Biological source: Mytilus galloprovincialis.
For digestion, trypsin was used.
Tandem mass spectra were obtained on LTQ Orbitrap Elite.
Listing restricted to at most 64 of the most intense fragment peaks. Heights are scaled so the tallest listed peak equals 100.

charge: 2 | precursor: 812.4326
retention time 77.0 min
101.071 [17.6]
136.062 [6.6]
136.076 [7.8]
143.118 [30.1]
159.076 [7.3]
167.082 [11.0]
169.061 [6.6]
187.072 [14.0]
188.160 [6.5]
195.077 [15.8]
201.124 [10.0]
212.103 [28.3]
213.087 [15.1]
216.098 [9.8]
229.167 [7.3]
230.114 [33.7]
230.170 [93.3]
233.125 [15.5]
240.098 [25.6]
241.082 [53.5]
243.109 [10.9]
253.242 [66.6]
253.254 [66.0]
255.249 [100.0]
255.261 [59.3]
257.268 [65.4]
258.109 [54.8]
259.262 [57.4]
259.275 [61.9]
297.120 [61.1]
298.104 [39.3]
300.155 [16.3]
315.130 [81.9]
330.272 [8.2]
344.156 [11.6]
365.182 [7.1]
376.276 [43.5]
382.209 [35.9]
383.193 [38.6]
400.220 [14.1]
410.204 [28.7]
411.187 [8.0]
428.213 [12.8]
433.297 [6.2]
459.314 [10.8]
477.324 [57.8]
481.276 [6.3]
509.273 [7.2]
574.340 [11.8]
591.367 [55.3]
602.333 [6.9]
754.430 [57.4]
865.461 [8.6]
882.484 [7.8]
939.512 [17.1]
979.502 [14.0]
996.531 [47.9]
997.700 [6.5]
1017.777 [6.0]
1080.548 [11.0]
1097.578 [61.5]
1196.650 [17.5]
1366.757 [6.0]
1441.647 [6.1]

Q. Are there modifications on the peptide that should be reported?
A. Yes. Modification entry: a TMT 6/10/11-plex tag on K13.

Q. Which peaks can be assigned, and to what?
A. whole tag at 230.170 | b3 at 315.130 | y8 at 1097.578 | b3-H2O at 297.120 | y2 at 477.324 | y4 at 754.430 | y3 at 591.367 | b2 at 258.109 | b2-NH3 at 241.082 | y7 at 996.531 | y1 at 376.276 | b3-NH3 at 298.104 | a2 at 230.114 | b4-H2O at 410.204 | b2-H2O at 240.098 | a1 at 101.071 | y9 at 1196.650 | y6 at 939.512 | int. EGL at 300.155 | a4 at 400.220 | int. EG at 187.072 | y7-NH3 at 979.502 | b4 at 428.213 | y3-NH3 at 574.340 | int. TGGQ at 344.156 | y8-NH3 at 1080.548 | int. GGQ at 243.109 | y2-H2O at 459.314 | int. VT at 201.124 | int. NT at 216.098 | y5-NH3 at 865.461 | b4-NH3 at 411.187 | y5 at 882.484 | imm Y at 136.076 | int. TG at 159.076 | b5-H2O at 509.273 | int. EG-H2O at 169.061 | y11 at 1366.757

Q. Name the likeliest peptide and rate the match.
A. QEGLVTGGQYNTK(tmt) [almost certain]